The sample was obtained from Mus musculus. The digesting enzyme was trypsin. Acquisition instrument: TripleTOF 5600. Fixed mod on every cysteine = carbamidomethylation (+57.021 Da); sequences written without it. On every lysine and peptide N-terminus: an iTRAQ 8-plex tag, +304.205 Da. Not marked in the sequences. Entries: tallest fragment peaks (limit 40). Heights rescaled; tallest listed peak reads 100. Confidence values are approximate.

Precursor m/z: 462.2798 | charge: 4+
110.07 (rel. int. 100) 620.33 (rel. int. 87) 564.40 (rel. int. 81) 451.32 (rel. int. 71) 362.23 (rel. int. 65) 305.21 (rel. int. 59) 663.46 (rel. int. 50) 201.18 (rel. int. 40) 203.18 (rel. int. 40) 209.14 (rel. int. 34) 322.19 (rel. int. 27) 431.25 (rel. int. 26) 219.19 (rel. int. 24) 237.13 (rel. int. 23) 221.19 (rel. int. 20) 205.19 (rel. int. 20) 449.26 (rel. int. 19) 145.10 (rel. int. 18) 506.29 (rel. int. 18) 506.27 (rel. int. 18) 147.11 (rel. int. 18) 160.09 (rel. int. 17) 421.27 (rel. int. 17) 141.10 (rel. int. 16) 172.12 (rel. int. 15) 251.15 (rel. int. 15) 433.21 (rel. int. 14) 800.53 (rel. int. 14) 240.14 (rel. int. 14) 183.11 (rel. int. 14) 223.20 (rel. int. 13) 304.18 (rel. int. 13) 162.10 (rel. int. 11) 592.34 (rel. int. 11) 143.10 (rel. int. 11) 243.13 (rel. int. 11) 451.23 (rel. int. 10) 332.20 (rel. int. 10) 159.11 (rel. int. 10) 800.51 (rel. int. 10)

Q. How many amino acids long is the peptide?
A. Peptide length = 12 residues.

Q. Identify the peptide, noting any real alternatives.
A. GSGNLEAIHVIK (confidence 0.99)

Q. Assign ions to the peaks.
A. 451.32 = y1+ | 564.40 = y2+ | 663.46 = y3+ | 800.53 = y4+ | 305.21 = y5+++ | 362.23 = b1+ | 449.26 = b2+ | 506.29 = b3+ | 620.33 = b4+ | 431.25 = b2-H2O+ | 421.27 = a2+ | 592.34 = a4+ | 237.13 = internal HV | 243.13 = internal LE | 322.19 = internal AIH | 451.23 = internal EAIH | 110.07 = imm(H)

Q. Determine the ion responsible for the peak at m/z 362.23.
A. m/z 362.23 is labelled b1+, which refers to the first residue (G), charge 1+.